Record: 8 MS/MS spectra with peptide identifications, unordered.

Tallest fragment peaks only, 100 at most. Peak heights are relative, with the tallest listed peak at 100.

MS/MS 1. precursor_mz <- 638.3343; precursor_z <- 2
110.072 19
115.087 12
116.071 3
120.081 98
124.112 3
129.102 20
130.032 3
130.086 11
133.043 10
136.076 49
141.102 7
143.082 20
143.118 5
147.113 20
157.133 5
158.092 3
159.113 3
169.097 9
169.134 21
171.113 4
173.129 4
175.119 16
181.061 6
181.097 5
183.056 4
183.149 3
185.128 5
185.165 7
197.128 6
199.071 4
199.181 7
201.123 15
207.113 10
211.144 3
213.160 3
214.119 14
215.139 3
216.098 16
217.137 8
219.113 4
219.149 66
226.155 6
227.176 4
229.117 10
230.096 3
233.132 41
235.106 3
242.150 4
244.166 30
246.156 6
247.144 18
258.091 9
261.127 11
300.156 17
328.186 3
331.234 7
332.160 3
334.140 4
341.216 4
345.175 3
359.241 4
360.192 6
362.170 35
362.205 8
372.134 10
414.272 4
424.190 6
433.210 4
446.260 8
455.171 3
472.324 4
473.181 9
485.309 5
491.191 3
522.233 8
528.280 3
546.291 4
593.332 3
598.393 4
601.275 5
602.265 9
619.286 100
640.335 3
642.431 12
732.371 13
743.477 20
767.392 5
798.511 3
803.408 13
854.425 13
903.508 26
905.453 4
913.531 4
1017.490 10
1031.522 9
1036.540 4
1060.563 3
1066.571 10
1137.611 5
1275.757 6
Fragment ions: y1 +K = 147.113, y2 +P = 244.166, y4 +GL = 414.272, y5 +A = 485.309, y6 +L = 598.393, y8 +SL = 798.511, y9 +D = 913.531, y10 +M[Oxidation] = 1060.563, b2 +SQ = 216.098, y1-H2O = 129.102, y1-NH3 = 130.086, y2-H2O = 226.155, b2-NH3 = 199.071
Peptide matches:
1. SQM[Oxidation]DSLLAGLPK | probable
Mods: oxidation on M3 | Molecular formula: C54H94N14O19S | Calculated monoisotopic mass: 1274.6540 Da | Matched intensity: 12% | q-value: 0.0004

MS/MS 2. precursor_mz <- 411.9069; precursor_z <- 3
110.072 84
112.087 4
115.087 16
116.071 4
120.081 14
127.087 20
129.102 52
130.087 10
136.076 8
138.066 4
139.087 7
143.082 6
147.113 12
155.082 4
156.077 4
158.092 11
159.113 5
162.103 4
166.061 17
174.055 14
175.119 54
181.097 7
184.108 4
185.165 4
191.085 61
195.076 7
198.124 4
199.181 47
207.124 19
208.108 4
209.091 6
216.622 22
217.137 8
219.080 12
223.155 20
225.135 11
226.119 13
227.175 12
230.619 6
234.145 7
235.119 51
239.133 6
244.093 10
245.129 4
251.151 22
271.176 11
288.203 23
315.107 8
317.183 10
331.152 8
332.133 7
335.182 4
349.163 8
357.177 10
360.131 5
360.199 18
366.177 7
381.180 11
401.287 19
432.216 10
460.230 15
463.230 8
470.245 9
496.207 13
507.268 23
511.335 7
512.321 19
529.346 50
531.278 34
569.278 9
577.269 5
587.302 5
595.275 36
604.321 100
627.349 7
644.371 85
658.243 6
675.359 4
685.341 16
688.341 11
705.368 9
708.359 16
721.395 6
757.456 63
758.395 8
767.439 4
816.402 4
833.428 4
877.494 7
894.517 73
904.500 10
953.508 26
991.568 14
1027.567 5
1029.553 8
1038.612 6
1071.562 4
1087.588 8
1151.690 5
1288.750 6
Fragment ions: y1 +R = 175.119, y2 +I = 288.203, y3 +I = 401.287, y4 +Q = 529.346, y5 +D = 644.371, y6 +L = 757.456, y7 +H = 894.517, y8 +P = 991.568, b4^2+ = 239.133, b6 +LD = 705.368, b7 +Q = 833.428, y1-NH3 = 158.092, y2-NH3 = 271.176, y4-H2O = 511.335, y4-NH3 = 512.321, y5-NH3 = 627.349, y7-NH3 = 877.494, b2-H2O = 225.135, b2-NH3 = 226.119, b4-NH3 = 460.230, b4-NH3^2+ = 230.619, b6-NH3 = 688.341, b7-NH3 = 816.402, int(NPH) = 349.163, int(LDQ) = 357.177, int(HLD) = 366.177, int(PHLD) = 463.230, immonium H = 110.072, immonium R-NH3 = 112.087
Peptide matches:
1. KNPHLDQIIR | confident
Mods: none | Molecular formula: C54H92N18O15 | Calculated monoisotopic mass: 1232.6990 Da | Matched intensity: 39% | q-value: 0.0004 | Protein's organism: Spodoptera frugiperda

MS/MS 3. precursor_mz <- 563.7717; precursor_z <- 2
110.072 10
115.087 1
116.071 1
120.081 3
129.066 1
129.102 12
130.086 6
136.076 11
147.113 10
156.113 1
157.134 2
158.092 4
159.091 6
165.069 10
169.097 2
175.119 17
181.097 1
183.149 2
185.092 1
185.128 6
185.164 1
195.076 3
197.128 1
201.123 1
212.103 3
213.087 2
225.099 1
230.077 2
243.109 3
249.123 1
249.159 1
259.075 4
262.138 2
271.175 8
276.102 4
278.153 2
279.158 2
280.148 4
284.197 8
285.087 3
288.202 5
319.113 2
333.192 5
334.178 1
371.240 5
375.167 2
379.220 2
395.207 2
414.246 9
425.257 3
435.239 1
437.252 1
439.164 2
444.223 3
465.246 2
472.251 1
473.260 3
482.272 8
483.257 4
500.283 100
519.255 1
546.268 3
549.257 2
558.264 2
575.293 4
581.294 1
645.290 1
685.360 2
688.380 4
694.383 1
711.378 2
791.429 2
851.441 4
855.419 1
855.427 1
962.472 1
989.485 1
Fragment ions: y1 +K = 147.113, y2 +W = 333.192, y4 +NQ = 575.293, y5 +L = 688.380, y6 +Y = 851.441, b2 +M[Oxidation]Q = 276.102, b3 +Y = 439.164, y1-H2O = 129.102, y1-NH3 = 130.086, y3-NH3 = 444.223, y4-NH3 = 558.264, y7-NH3 = 962.472, b2-CH4SO = 212.103, b2-NH3 = 259.075, b3-CH4SO = 375.167, immonium Y = 136.076, immonium W = 159.091
Peptide matches:
1. M[Oxidation]QYLNQWK | confident
Mods: oxidation on M1 | Molecular formula: C51H75N13O14S | Calculated monoisotopic mass: 1125.5277 Da | Matched intensity: 23% | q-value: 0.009

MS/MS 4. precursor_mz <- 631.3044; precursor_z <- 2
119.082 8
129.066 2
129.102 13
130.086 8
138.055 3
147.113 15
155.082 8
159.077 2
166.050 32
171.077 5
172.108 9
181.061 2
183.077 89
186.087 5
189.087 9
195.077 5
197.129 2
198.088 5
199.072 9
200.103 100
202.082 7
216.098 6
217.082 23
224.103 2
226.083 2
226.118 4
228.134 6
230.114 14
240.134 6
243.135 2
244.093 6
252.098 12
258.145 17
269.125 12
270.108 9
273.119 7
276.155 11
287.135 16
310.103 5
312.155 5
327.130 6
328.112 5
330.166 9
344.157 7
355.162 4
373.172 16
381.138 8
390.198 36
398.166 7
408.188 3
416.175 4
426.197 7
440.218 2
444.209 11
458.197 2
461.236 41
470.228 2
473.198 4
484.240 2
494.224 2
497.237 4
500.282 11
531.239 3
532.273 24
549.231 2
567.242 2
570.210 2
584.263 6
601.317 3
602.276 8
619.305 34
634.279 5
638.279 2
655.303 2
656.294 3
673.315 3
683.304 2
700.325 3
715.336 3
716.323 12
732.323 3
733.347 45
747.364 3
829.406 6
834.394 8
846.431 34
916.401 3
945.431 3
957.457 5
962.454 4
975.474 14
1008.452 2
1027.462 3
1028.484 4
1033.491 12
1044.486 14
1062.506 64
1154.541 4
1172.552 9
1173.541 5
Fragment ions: y1 +K = 147.113, y2 +E = 276.155, y3 +N = 390.198, y4 +A = 461.236, y5 +A = 532.273, y6 +S = 619.305, y7 +N = 733.347, y8 +L = 846.431, y9 +E = 975.474, y10 +S = 1062.506, b2 +AQ = 200.103, b3 +S = 287.135, b4 +E = 416.175, y1-H2O = 129.102, y1-NH3 = 130.086, y2-H2O = 258.145, y3-NH3 = 373.172, y4-NH3 = 444.209, y6-NH3 = 602.276, y7-H2O = 715.336, y7-NH3 = 716.323, y8-NH3 = 829.406, y9-H2O = 957.457, y11-H2O = 1172.552, y11-NH3 = 1173.541, b2-NH3 = 183.077, b3-H2O = 269.125, b3-NH3 = 270.108, b4-H2O = 398.166, a2 = 172.108, int(SA) = 159.077, int(AN) = 186.087, int(SE-CO) = 189.087, int(QS-H2O) = 198.088, int(SE-H2O) = 199.072, int(NS) = 202.082, int(QS) = 216.098, int(SE) = 217.082, int(NE-H2O) = 226.083, int(LN) = 228.134, int(SAA) = 230.114, int(EL) = 243.135, int(NE) = 244.093, int(NSA) = 273.119, int(SEL-H2O) = 312.155, int(SEL) = 330.166, int(NSAA) = 344.157
Peptide matches:
1. AQSELNSAANEK | confident
Mods: none | Molecular formula: C50H84N16O22 | Calculated monoisotopic mass: 1260.5946 Da | Matched intensity: 76% | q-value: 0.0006 | Protein's organism: Spodoptera frugiperda

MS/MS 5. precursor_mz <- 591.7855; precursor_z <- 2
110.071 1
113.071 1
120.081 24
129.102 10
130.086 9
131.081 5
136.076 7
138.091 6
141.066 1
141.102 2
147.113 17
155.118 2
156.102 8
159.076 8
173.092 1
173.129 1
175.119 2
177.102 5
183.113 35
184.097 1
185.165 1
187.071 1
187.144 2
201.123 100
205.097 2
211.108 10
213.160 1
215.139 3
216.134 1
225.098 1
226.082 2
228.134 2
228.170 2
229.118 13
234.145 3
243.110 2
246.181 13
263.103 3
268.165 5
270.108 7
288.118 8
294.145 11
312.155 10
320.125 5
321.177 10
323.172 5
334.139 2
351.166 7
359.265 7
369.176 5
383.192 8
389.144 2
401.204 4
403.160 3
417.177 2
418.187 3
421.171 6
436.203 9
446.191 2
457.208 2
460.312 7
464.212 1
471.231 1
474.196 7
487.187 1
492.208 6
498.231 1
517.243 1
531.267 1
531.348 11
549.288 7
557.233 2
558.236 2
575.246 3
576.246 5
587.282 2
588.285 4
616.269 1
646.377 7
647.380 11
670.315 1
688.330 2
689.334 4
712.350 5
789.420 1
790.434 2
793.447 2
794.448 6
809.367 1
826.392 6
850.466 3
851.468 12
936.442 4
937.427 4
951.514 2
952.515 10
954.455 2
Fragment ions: y1 +K = 147.113, y2 +S = 234.145, y3 +S = 321.177, y4 +D = 436.203, y5 +L = 549.288, y6 +Y = 712.350, y7 +N = 826.392, y8 +Q = 954.455, b2 +DL = 229.118, y1-H2O = 129.102, y1-NH3 = 130.086, y2-H2O = 216.134, y7-NH3 = 809.367, y8-H2O = 936.442, y8-NH3 = 937.427, b2-H2O = 211.108, b5-H2O = 616.269, a2 = 201.123, immonium Y = 136.076
Peptide matches:
1. DLQNYLDSSK | confident
Mods: none | Molecular formula: C50H79N13O20 | Calculated monoisotopic mass: 1181.5564 Da | Matched intensity: 38% | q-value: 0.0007

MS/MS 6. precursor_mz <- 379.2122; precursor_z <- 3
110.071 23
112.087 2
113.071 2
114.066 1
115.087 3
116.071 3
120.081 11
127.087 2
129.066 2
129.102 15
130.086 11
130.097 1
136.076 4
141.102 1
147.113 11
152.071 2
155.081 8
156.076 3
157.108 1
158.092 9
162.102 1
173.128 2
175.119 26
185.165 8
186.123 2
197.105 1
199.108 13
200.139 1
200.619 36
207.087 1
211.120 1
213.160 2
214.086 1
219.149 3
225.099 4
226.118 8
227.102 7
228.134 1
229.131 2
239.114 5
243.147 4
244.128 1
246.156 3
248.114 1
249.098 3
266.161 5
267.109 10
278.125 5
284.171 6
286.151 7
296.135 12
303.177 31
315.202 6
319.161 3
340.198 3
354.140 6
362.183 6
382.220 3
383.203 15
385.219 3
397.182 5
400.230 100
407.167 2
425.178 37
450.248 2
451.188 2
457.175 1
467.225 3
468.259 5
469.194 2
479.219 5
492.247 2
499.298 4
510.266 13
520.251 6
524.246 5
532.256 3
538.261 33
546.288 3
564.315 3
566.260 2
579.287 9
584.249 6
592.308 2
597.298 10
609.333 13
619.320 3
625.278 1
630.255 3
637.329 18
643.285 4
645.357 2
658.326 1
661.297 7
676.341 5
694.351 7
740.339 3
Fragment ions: y1 +R = 175.119, y2 +A = 246.156, y3 +G = 303.177, y4 +P = 400.230, y4^2+ = 200.619, y5 +V = 499.298, b3 +ASH = 296.135, b4 +E = 425.178, b5 +L = 538.261, b6 +V = 637.329, y1-H2O = 157.108, y1-NH3 = 158.092, y2-NH3 = 229.131, y3-NH3 = 286.151, y4-H2O = 382.220, y4-NH3 = 383.203, b3-H2O = 278.125, b4-H2O = 407.167, b5-H2O = 520.251, b6-H2O = 619.320, a4 = 397.182, a5 = 510.266, a6 = 609.333, int(PG-CO) = 127.087, int(GA) = 129.066, int(PG) = 155.081, int(LV-CO) = 185.165, int(SH-CO) = 197.105, int(SH-H2O) = 207.087, int(LV) = 213.160, int(SH) = 225.099, int(PGA) = 226.118, int(HE-CO) = 239.114, int(HE-H2O) = 249.098, int(HE) = 267.109, int(SHE) = 354.140, int(SHEL) = 467.225, immonium H = 110.071, immonium R-NH3 = 112.087
Peptide matches:
1. ASHELVVPGAR | confident
Mods: none | Molecular formula: C49H82N16O15 | Calculated monoisotopic mass: 1134.6146 Da | Matched intensity: 66% | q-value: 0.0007

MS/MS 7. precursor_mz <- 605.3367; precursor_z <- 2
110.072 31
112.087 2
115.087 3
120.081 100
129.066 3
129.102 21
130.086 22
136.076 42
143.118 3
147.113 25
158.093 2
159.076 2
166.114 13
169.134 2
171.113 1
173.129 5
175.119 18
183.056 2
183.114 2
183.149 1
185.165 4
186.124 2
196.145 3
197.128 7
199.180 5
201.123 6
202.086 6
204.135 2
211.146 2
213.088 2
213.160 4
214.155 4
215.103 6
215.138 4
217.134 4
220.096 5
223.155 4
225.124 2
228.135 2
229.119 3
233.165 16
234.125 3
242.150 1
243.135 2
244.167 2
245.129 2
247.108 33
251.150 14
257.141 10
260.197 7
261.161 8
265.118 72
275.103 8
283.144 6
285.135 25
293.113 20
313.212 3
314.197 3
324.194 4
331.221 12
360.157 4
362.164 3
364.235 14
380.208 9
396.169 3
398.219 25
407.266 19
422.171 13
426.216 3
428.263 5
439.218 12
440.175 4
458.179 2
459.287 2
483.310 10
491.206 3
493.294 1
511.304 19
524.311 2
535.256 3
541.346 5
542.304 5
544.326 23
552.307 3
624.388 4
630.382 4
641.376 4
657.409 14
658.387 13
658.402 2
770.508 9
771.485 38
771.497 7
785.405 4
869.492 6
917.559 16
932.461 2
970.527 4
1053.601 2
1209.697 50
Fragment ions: y1 +K = 147.113, y2 +L = 260.197, y3 +F = 407.266, y4 +H = 544.326, y5 +L = 657.409, y7 +FL = 917.559, y7^2+ = 459.287, b2 +EY = 293.113, y1-H2O = 129.102, y1-NH3 = 130.086, b2-H2O = 275.103, b3-H2O = 422.171, b4-H2O = 535.256, b6-H2O = 785.405, b7-H2O = 932.461, a2 = 265.118, int(LH-CO) = 223.155, int(FL-CO) = 233.165, int(LH) = 251.150, int(HF-CO) = 257.141, int(FL) = 261.161, int(HF) = 285.135, int(LLH) = 364.235, int(LHF) = 398.219, int(FLLH) = 511.304, immonium H = 110.072, immonium F = 120.081, immonium Y = 136.076
Peptide matches:
1. EYFLLHFLK | confident
Mods: none | Molecular formula: C62H88N12O13 | Calculated monoisotopic mass: 1208.6594 Da | Matched intensity: 58% | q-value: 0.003

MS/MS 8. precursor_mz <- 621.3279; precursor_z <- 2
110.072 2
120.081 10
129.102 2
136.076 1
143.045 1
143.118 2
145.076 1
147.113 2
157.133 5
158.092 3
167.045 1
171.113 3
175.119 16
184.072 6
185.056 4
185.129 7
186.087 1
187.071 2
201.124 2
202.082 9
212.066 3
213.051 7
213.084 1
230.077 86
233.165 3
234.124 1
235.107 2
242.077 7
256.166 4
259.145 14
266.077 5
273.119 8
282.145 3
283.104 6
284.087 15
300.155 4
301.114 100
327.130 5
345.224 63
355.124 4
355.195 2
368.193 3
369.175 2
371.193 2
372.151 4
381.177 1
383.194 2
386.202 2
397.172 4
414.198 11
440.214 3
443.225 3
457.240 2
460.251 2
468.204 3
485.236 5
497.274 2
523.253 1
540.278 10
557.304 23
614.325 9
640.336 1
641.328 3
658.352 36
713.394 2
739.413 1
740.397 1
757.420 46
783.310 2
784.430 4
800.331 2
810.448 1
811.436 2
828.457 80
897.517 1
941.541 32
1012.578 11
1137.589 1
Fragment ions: y1 +R = 175.119, y3 +GL = 345.224, y4 +D = 460.251, y5 +P = 557.304, y6 +T = 658.352, y7 +V = 757.420, y8 +A = 828.457, y9 +L = 941.541, y10 +A = 1012.578, b2 +ND = 230.077, b3 +A = 301.114, b4 +L = 414.198, b5 +A = 485.236, y1-NH3 = 158.092, y4-NH3 = 443.225, y5-NH3 = 540.278, y6-H2O = 640.336, y6-NH3 = 641.328, y7-H2O = 739.413, y7-NH3 = 740.397, y8-H2O = 810.448, y8-NH3 = 811.436, b2-H2O = 212.066, b2-NH3 = 213.051, b3-H2O = 283.104, b3-NH3 = 284.087, b4-NH3 = 397.172, b5-NH3 = 468.204, a2 = 202.082, a3 = 273.119, a4 = 386.202, a5 = 457.240, int(AV-CO) = 143.118, int(AL-CO) = 157.133, int(AV) = 171.113, int(AL) = 185.129, int(DA) = 187.071, int(VT) = 201.124, int(ALA) = 256.166, int(DAL) = 300.155, int(DALA) = 371.193, int(PDGL) = 383.194
Peptide matches:
1. NDALAVTPDGLR | confident
Mods: none | Molecular formula: C52H88N16O19 | Calculated monoisotopic mass: 1240.6412 Da | Matched intensity: 84% | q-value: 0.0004

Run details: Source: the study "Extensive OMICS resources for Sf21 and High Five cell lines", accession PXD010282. Species in the dataset: Spodoptera frugiperda and Trichoplusia ni. Proteins were proteolysed with trypsin. Where isotope peaks gave a fragment's charge, it was converted to its singly charged m/z.